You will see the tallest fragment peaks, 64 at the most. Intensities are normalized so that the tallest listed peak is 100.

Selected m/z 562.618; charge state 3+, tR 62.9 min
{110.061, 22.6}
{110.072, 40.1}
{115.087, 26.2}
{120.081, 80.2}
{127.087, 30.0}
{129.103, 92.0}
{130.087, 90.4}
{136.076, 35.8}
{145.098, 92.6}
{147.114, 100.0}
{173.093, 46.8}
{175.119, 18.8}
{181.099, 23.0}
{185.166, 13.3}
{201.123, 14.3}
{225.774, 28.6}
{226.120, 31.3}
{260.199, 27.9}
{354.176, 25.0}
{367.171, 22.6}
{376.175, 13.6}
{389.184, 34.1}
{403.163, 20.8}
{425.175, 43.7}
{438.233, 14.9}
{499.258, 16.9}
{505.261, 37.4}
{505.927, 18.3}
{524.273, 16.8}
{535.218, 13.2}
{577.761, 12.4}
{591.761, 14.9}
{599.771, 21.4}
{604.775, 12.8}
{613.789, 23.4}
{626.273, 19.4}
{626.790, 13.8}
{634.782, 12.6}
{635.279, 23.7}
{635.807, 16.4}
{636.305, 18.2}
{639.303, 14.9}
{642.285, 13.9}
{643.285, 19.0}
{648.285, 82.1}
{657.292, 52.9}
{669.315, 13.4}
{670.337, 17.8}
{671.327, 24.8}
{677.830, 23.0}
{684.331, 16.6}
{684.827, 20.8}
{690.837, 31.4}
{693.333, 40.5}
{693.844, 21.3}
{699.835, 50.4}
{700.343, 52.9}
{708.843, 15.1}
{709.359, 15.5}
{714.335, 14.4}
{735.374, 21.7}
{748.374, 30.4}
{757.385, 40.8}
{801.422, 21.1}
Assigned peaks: 147.114 [y1 +K] | 260.199 [y2 +L] | 757.385 [y13 2+] | 505.261 [y13 3+] | 173.093 [b2 +AT] | 129.103 [y1-H2O] | 130.087 [y1-NH3] | 700.343 [y12-NH3 2+] | 748.374 [y13-H2O 2+] | 145.098 [a2] | 354.176 [int PQQ] | 136.076 [immonium Y]
What it could be:
  ATPQQVADYTLSLLK with a calcium ion in place of two protons (+37.947 Da) (unlocalised): 0.40
  none of these: 0.60
Observed mass: 1684.832 Da

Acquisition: Digestion was done with trypsin. Fragmentation technique: HCD.